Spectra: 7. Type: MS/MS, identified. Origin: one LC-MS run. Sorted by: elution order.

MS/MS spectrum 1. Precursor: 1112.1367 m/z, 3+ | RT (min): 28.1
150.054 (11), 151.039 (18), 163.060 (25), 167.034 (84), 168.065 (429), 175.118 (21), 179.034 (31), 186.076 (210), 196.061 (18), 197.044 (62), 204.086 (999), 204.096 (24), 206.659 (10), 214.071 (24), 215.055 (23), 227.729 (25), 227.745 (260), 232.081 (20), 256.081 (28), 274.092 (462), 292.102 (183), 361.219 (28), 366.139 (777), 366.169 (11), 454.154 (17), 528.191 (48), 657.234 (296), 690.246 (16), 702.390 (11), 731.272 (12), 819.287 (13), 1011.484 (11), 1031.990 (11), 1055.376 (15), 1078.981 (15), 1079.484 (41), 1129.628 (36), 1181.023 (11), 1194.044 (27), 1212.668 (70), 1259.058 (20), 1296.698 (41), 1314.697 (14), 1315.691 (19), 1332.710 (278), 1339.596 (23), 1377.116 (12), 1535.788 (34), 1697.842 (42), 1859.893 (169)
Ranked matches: {"N[Glycan:HexNAc4Hex5NeuAc2]LTVQVNSVR": "90%"}
Mass error: -2.8 ppm; Cleavages seen: 3 of 9; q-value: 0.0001
Fragment ions:
150.054 11 ?
151.039 18 ?
163.060 25 ?
167.034 84 ?
168.065 429 HexNAc-2H2O oxonium
175.118 21 y1
179.034 31 ?
186.076 210 HexNAc-H2O oxonium
196.061 18 ?
197.044 62 ?
204.086 999 HexNAc oxonium
204.096 24 ?
206.659 10 ?
214.071 24 ?
215.055 23 ?
227.729 25 ?
227.745 260 ?
232.081 20 ?
256.081 28 ?
274.092 462 NeuAc-H2O oxonium
292.102 183 NeuAc oxonium
361.219 28 y3
366.139 777 HexHexNAc oxonium
366.169 11 ?
454.154 17 ?
528.191 48 Hex2HexNAc oxonium
657.234 296 HexHexNAcNeuAc oxonium
690.246 16 ?
702.390 11 y6
731.272 12 ?
819.287 13 ?
1011.484 11 Y5^2
1031.990 11 ?
1055.376 15 ?
1078.981 15 ?
1079.484 41 ?
1129.628 36 Y0
1181.023 11 ?
1194.044 27 ?
1212.668 70 ?
1259.058 20 ?
1296.698 41 ?
1314.697 14 ?
1315.691 19 ?
1332.710 278 Y1
1339.596 23 ?
1377.116 12 ?
1535.788 34 Y2
1697.842 42 Y3
1859.893 169 Y4

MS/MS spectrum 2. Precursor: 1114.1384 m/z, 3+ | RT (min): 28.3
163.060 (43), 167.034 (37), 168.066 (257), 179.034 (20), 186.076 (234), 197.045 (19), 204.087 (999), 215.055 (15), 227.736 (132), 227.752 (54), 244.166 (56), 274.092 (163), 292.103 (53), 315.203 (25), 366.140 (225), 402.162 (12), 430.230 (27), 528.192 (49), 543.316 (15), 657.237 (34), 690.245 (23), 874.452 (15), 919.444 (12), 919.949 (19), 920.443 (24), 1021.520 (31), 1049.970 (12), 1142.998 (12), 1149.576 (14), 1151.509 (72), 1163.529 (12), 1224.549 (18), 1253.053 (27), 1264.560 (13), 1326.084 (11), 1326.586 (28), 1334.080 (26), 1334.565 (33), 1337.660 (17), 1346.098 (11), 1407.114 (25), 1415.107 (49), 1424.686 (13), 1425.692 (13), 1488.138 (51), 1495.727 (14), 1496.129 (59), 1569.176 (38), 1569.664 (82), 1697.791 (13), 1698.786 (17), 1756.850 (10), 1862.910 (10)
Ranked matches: {"GTNESDASSTQFTTEIDAPK with an N-glycan of about 1241 Da, composition not settled": "90%"}
Fragment ions:
163.060 43 ?
167.034 37 ?
168.066 257 HexNAc-2H2O oxonium
179.034 20 ?
186.076 234 HexNAc-H2O oxonium
197.045 19 ?
204.087 999 HexNAc oxonium
215.055 15 ?
227.736 132 ?
227.752 54 ?
244.166 56 y2
274.092 163 ?
292.103 53 ?
315.203 25 y3
366.140 225 HexHexNAc oxonium
402.162 12 b4
430.230 27 y4
528.192 49 Hex2HexNAc oxonium
543.316 15 y5
657.237 34 ?
690.245 23 ?
874.452 15 y8
919.444 12 ?
919.949 19 ?
920.443 24 ?
1021.520 31 y9
1049.970 12 Y0^2
1142.998 12 ?
1149.576 14 y10
1151.509 72 Y1^2
1163.529 12 ?
1224.549 18 Y1+Fuc^2
1253.053 27 Y2^2
1264.560 13 ?
1326.084 11 Y2+Fuc^2
1326.586 28 Y2+Fuc^2 isotope
1334.080 26 Y3^2
1334.565 33 ?
1337.660 17 y12
1346.098 11 ?
1407.114 25 ?
1415.107 49 Y4^2
1424.686 13 y13
1425.692 13 y13 isotope
1488.138 51 ?
1495.727 14 y14
1496.129 59 Y5^2
1569.176 38 ?
1569.664 82 ?
1697.791 13 y16
1698.786 17 y16 isotope
1756.850 10 ?
1862.910 10 ?

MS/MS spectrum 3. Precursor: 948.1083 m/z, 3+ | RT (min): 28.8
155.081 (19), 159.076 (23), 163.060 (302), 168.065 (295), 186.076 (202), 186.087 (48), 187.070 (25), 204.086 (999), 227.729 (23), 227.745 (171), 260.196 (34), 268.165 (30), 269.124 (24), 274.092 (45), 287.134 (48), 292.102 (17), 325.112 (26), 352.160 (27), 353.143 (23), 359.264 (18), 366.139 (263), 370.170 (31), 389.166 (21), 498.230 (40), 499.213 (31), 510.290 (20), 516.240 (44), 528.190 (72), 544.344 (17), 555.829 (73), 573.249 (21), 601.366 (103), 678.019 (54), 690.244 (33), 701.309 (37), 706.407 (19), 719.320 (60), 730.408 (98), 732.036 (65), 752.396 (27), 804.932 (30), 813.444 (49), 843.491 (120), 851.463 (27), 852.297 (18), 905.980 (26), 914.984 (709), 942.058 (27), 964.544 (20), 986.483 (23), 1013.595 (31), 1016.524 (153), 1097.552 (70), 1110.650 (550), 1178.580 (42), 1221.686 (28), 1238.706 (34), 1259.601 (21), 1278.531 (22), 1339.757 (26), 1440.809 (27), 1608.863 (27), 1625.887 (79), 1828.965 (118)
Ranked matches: {"ANTTQPGIIEGGQVLK plus an N-glycan near 1216 Da; its composition is open": "90%"}
Fragment ions:
155.081 19 internal-PG
159.076 23 internal-EG-28
163.060 302 ?
168.065 295 HexNAc-2H2O oxonium
186.076 202 HexNAc-H2O oxonium
186.087 48 b2
187.070 25 internal-EG
204.086 999 HexNAc oxonium
227.729 23 ?
227.745 171 ?
260.196 34 y2
268.165 30 internal-PGI
269.124 24 b3-18
274.092 45 ?
287.134 48 b3
292.102 17 ?
325.112 26 ?
352.160 27 ?
353.143 23 ?
359.264 18 y3
366.139 263 HexHexNAc oxonium
370.170 31 b4-18
389.166 21 ?
498.230 40 b5-18
499.213 31 b5-17
510.290 20 internal-PGIIE
516.240 44 b5
528.190 72 Hex2HexNAc oxonium
544.344 17 y5
555.829 73 y11^2
573.249 21 ?
601.366 103 y6
678.019 54 Y2^3
690.244 33 ?
701.309 37 ?
706.407 19 ?
719.320 60 ?
730.408 98 y7
732.036 65 Y3^3
752.396 27 ?
804.932 30 ?
813.444 49 Y0^2
843.491 120 y8
851.463 27 ?
852.297 18 ?
905.980 26 ?
914.984 709 Y1^2
942.058 27 ?
964.544 20 ?
986.483 23 ?
1013.595 31 y10
1016.524 153 Y2^2
1097.552 70 Y3^2
1110.650 550 y11
1178.580 42 Y4^2
1221.686 28 y12-17
1238.706 34 y12
1259.601 21 Y5^2
1278.531 22 ?
1339.757 26 y13
1440.809 27 y14
1608.863 27 ?
1625.887 79 Y0
1828.965 118 Y1

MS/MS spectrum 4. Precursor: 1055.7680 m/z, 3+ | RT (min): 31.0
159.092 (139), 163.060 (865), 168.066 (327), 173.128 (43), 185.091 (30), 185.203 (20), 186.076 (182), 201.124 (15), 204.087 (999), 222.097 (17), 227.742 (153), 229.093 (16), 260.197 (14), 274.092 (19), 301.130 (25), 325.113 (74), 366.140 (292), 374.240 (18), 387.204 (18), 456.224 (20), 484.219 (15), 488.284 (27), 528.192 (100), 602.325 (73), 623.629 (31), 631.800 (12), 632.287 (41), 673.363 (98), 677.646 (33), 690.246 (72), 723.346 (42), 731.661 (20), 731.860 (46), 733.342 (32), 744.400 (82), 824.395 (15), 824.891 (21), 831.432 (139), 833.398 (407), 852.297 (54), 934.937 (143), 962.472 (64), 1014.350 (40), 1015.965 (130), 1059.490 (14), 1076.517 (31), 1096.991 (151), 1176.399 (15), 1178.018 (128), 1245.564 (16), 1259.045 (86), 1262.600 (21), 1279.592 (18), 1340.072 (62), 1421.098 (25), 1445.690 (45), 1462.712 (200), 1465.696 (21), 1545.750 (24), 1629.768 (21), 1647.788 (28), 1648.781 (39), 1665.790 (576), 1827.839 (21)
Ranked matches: {"SLWN[Glycan:HexNAc2Hex8]MSAANNNIK": "90%"}
Mass error: -0.8 ppm; Cleavages seen: 10 of 12; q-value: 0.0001
Fragment ions:
159.092 139 immonium W
163.060 865 ?
168.066 327 HexNAc-2H2O oxonium
173.128 43 a2
185.091 30 ?
185.203 20 ?
186.076 182 HexNAc-H2O oxonium
201.124 15 b2
204.087 999 HexNAc oxonium
222.097 17 ?
227.742 153 ?
229.093 16 internal-NN
260.197 14 y2
274.092 19 ?
301.130 25 internal-WN
325.113 74 ?
366.140 292 HexHexNAc oxonium
374.240 18 y3
387.204 18 b3
456.224 20 internal-NNNI
484.219 15 b4-17
488.284 27 y4
528.192 100 Hex2HexNAc oxonium
602.325 73 y5
623.629 31 Y2^3
631.800 12 y11^2
632.287 41 b5
673.363 98 y6
677.646 33 Y3^3
690.246 72 ?
723.346 42 ?
731.661 20 Y4^3
731.860 46 Y0^2
733.342 32 ?
744.400 82 y7
824.395 15 ?
824.891 21 ?
831.432 139 y8
833.398 407 Y1^2
852.297 54 ?
934.937 143 Y2^2
962.472 64 y9
1014.350 40 ?
1015.965 130 Y3^2
1059.490 14 y10-17
1076.517 31 y10
1096.991 151 Y4^2
1176.399 15 ?
1178.018 128 Y5^2
1245.564 16 y11-17
1259.045 86 ?
1262.600 21 y11
1279.592 18 ?
1340.072 62 ?
1421.098 25 ?
1445.690 45 ?
1462.712 200 Y0
1465.696 21 ?
1545.750 24 ?
1629.768 21 ?
1647.788 28 ?
1648.781 39 ?
1665.790 576 Y1
1827.839 21 ?

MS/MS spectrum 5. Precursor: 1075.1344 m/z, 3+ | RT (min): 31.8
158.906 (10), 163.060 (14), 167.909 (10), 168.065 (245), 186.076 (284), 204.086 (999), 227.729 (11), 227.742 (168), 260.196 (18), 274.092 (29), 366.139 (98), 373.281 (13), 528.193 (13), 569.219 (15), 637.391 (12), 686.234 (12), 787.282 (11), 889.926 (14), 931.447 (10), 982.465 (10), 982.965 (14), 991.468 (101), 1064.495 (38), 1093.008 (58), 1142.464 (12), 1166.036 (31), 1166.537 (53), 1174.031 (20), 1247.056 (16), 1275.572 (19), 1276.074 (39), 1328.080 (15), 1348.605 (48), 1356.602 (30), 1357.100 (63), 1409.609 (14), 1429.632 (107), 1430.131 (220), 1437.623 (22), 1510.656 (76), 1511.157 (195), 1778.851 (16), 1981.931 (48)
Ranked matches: {"WSC[Carbamidomethyl]DHTQN[Glycan:HexNAc4Hex3Fuc1]ITYLLK": "90%"}
Mass error: +0.5 ppm; Cleavages seen: 5 of 13; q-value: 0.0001
Fragment ions:
158.906 10 ?
163.060 14 ?
167.909 10 ?
168.065 245 HexNAc-2H2O oxonium
186.076 284 HexNAc-H2O oxonium
204.086 999 HexNAc oxonium
227.729 11 ?
227.742 168 ?
260.196 18 y2
274.092 29 ?
366.139 98 HexHexNAc oxonium
373.281 13 y3
528.193 13 Hex2HexNAc oxonium
569.219 15 ?
637.391 12 y5
686.234 12 b5
787.282 11 b6
889.926 14 Y0^2
931.447 10 ?
982.465 10 ?
982.965 14 ?
991.468 101 Y1^2
1064.495 38 Y1+Fuc^2
1093.008 58 Y2^2
1142.464 12 b9
1166.036 31 Y2+Fuc^2
1166.537 53 Y2+Fuc^2 isotope
1174.031 20 Y3^2
1247.056 16 ?
1275.572 19 ?
1276.074 39 ?
1328.080 15 ?
1348.605 48 ?
1356.602 30 ?
1357.100 63 ?
1409.609 14 ?
1429.632 107 ?
1430.131 220 ?
1437.623 22 ?
1510.656 76 ?
1511.157 195 ?
1778.851 16 Y0
1981.931 48 Y1

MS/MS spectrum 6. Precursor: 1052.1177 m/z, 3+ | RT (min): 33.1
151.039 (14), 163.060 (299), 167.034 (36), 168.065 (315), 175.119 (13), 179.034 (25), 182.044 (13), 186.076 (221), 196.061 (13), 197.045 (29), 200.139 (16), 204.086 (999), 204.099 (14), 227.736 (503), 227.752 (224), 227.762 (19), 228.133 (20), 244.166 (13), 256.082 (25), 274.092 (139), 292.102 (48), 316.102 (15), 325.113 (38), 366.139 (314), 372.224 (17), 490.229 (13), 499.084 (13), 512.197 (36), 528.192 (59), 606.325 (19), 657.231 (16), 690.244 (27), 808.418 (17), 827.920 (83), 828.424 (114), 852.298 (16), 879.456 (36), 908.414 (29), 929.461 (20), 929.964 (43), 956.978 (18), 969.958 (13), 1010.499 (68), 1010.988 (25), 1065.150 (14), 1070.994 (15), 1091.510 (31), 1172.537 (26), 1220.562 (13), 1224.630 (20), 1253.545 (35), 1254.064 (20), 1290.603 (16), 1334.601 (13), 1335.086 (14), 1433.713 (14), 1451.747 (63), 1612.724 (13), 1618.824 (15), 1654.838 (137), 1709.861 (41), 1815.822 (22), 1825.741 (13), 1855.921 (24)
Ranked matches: {"NLTLMATTSQFPK carrying about 1703 Da of N-glycan of unsettled composition": "90%"}
Fragment ions:
151.039 14 ?
163.060 299 ?
167.034 36 ?
168.065 315 HexNAc-2H2O oxonium
175.119 13 ?
179.034 25 ?
182.044 13 ?
186.076 221 HexNAc-H2O oxonium
196.061 13 ?
197.045 29 ?
200.139 16 a2
204.086 999 HexNAc oxonium
204.099 14 ?
227.736 503 ?
227.752 224 ?
227.762 19 ?
228.133 20 b2
244.166 13 y2
256.082 25 ?
274.092 139 ?
292.102 48 ?
316.102 15 ?
325.113 38 ?
366.139 314 HexHexNAc oxonium
372.224 17 ?
490.229 13 ?
499.084 13 ?
512.197 36 ?
528.192 59 Hex2HexNAc oxonium
606.325 19 y5
657.231 16 ?
690.244 27 ?
808.418 17 y7
827.920 83 Y1^2
828.424 114 b8-18
852.298 16 ?
879.456 36 y8
908.414 29 ?
929.461 20 Y2^2
929.964 43 Y2^2 isotope
956.978 18 ?
969.958 13 ?
1010.499 68 y9
1010.988 25 ?
1065.150 14 ?
1070.994 15 ?
1091.510 31 Y4^2
1172.537 26 Y5^2
1220.562 13 ?
1224.630 20 y11
1253.545 35 ?
1254.064 20 ?
1290.603 16 ?
1334.601 13 ?
1335.086 14 ?
1433.713 14 ?
1451.747 63 Y0
1612.724 13 ?
1618.824 15 ?
1654.838 137 Y1
1709.861 41 ?
1815.822 22 ?
1825.741 13 ?
1855.921 24 ?

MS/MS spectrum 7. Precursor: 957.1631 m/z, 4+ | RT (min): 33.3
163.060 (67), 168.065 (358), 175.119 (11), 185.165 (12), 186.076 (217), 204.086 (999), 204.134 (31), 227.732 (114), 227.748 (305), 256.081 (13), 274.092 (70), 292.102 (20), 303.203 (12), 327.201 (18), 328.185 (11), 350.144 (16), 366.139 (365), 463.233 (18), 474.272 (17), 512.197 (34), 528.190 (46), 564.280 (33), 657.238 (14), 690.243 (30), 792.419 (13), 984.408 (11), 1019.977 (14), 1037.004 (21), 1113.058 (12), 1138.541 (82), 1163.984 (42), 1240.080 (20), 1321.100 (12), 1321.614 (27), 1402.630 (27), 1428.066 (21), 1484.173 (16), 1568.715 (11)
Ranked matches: {"VINFYAGANQSMNVTC[Carbamidomethyl]VGK plus an N-glycan near 1753 Da; its composition is open": "90%"}
Fragment ions:
163.060 67 ?
168.065 358 HexNAc-2H2O oxonium
175.119 11 ?
185.165 12 a2
186.076 217 HexNAc-H2O oxonium
204.086 999 HexNAc oxonium
204.134 31 y2
227.732 114 ?
227.748 305 ?
256.081 13 ?
274.092 70 ?
292.102 20 ?
303.203 12 y3
327.201 18 b3
328.185 11 ?
350.144 16 ?
366.139 365 HexHexNAc oxonium
463.233 18 y4
474.272 17 b4
512.197 34 HexHexNAcFuc oxonium
528.190 46 Hex2HexNAc oxonium
564.280 33 y5
657.238 14 ?
690.243 30 ?
792.419 13 ?
984.408 11 ?
1019.977 14 ?
1037.004 21 Y0^2
1113.058 12 ?
1138.541 82 Y1^2
1163.984 42 ?
1240.080 20 Y2^2
1321.100 12 Y3^2
1321.614 27 ?
1402.630 27 ?
1428.066 21 ?
1484.173 16 ?
1568.715 11 ?

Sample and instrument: Digested with trypsin. Fragmentation by HCD.